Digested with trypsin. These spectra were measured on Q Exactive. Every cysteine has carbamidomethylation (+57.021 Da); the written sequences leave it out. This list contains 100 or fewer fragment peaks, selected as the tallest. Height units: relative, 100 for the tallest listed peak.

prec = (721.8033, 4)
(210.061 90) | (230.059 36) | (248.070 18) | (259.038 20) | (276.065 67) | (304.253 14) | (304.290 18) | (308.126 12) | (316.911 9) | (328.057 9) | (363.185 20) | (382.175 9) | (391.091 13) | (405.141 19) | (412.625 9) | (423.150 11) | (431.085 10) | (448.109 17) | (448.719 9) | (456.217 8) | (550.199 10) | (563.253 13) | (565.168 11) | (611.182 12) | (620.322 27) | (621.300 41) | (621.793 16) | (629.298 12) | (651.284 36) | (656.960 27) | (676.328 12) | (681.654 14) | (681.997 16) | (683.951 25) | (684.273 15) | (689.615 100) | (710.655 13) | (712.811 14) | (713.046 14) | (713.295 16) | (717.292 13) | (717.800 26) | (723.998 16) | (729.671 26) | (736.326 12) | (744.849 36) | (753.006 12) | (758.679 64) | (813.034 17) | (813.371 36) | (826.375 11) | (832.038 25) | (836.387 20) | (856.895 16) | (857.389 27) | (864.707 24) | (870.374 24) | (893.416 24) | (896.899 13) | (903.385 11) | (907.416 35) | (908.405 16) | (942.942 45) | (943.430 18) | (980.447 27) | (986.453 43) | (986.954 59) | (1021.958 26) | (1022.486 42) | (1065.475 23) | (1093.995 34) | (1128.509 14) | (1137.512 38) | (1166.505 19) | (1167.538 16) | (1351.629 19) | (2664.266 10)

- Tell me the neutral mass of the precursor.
  A neutral mass of 2883.184 Da follows from (m/z − 1.00728) × 4.

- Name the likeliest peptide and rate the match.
  CDN(deam)GYSGSASATSHHGKGESGSEGSLSEK
How sure: 98%

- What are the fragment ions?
  b2: 276.07
y24^3: 758.68
y20^2 isotope: 986.95
y19^2: 942.94
y20^2: 986.45
y24^2: 1137.51
y15^2: 744.85
y16^2: 813.37
y18^2: 907.42
y23^2: 1094.00
y10: 980.45
y6: 620.32
y23^3: 729.67
y21^2: 1021.96
y26^3: 832.04
y9: 893.42
y27^3: 870.37
y22^2: 1065.48
y8: 836.39
y3: 363.19
y14: 1351.63
y12: 1166.51
a2: 248.07
b4: 448.11
y25^3: 813.03
y17^2: 856.90
y21^3: 681.65
y24-H2O^2: 1128.51
b3: 391.09
p-H2O^4: 717.29
y22^3: 710.66
b5: 611.18
y15-NH3^2: 736.33
y14^2: 676.33
int(N(deam)GYS): 423.15
b4-NH3: 431.09